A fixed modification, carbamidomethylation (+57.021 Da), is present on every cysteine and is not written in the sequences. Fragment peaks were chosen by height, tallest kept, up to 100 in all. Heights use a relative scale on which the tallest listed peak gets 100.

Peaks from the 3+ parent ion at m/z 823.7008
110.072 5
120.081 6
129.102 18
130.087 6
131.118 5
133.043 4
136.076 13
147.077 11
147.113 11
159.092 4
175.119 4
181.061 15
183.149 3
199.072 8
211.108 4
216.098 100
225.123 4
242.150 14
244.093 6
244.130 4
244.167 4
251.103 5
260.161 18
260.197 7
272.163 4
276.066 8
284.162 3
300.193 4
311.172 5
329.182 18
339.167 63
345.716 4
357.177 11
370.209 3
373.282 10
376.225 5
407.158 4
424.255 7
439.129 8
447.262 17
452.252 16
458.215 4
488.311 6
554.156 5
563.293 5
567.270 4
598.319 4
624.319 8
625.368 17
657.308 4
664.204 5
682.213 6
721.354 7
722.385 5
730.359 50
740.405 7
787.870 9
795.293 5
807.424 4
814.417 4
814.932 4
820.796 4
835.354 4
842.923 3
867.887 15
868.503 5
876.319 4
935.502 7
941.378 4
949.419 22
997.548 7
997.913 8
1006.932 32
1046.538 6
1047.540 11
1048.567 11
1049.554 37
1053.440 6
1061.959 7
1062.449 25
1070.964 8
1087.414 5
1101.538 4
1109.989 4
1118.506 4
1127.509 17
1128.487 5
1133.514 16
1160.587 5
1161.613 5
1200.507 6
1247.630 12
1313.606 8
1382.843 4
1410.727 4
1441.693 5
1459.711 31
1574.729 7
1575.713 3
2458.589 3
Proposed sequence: SQLQDYCDPDSYEKDHDLLK
Est. probability: 99%
PTMs: only the fixed ones
Molecular formula: C105H157N27O40S
Monoisotopic mass: 2468.0802 Da
Precursor error: +0.2 ppm
Bond coverage: 14 of 19
From protein: Lysine--tRNA ligase, cytoplasmic (KRS1, P15180)
Protein positions: 156-175
Species: Saccharomyces cerevisiae
Precursor neutral mass: 2468.081 Da
Residues whose order the peaks leave open: S1-Q2, P9-D10, Y12-D15
Peak identities: imm H at 110.072, y1-H2O at 129.102, y1-NH3 at 130.087, imm C(cam) at 133.043, imm Y at 136.076, y1 at 147.113, b2-NH3 at 199.072, b2 at 216.098, int. QL at 242.150, int. QD at 244.093, int. KD at 244.130, int. SY at 251.103, y2 at 260.197, int. CD at 276.066, b3-H2O at 311.172, b3 at 329.182, int. LQD at 357.177, int. QLQ at 370.209, y3 at 373.282, int. QDY at 407.158, int. DYC at 439.129, y4 at 488.311, int. DYCD at 554.156, y10++ at 624.319, y5 at 625.368, y12-H2O++ at 721.354, y6-H2O at 722.385, y12++ at 730.359, y13++ at 787.870, y14++ at 867.887, y15++ at 949.419, y16++ at 1006.932, y17-H2O++ at 1061.959, y17-NH3++ at 1062.449, y17++ at 1070.964, y18-H2O++ at 1118.506, y18++ at 1127.509, y9 at 1160.587, y10 at 1247.630, y12-H2O at 1441.693, y12 at 1459.711, y13 at 1574.729

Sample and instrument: Source organism: Saccharomyces cerevisiae. Yeast grown in YPD to OD600 1.0; bead-beater lysis; anti-FLAG or IgG bead pull-down of tagged bait; on-bead reduction, alkylation, trypsin digestion; C18 desalting; nanoLC (PepMap C18, 70 min gradient) on Q Exactive HF, DDA; Proteome Discoverer search with phosphosites. Conditions of this sample: material: affinity-purified protein complexes from cell lysate; medium: YPD rich medium; time: grown to OD600 1.0; extract: anti-FLAG or IgG bead affinity purification, on-bead trypsin digest. The sample was digested using trypsin. The instrument in this experiment was Q Exactive HF; ions were fragmented by HCD.